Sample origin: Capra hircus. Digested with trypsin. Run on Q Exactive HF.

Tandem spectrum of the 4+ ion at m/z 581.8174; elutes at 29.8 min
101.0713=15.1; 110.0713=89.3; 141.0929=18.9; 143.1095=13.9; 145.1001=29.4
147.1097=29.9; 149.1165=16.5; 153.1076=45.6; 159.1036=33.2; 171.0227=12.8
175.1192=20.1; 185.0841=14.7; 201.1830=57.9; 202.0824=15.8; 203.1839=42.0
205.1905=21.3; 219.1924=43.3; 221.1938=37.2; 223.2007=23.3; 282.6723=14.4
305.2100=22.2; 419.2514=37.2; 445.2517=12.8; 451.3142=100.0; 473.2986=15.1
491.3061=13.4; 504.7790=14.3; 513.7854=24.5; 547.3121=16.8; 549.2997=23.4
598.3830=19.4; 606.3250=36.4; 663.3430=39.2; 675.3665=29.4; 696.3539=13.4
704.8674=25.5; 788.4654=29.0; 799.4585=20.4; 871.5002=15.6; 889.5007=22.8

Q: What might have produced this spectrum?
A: (+304.21)-NQQITHANNTVSNFK(+304.21)
Probability correct: 0.99
Runners-up: none in contention

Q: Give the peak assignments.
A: Q immonium at 101.0713, H immonium at 110.0713, int(SN) at 202.0824, cleaved tag at 305.2100, b1 at 419.2514, y1 at 451.3142, b6-18^2 at 504.7790, b6^2 at 513.7854, b2 at 547.3121, b7^2 at 549.2997, y2 at 598.3830, b8^2 at 606.3250, b9^2 at 663.3430, b3 at 675.3665, b10-18^2 at 704.8674, b4 at 788.4654, y4 at 799.4585, b5-18 at 871.5002, b5 at 889.5007

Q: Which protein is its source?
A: Heat shock protein 105 kDa (A0A8C2NL81), residues 56 to 70; the same sequence is also encoded elsewhere (other genes: 2).

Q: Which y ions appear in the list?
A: y1, y2 and y4.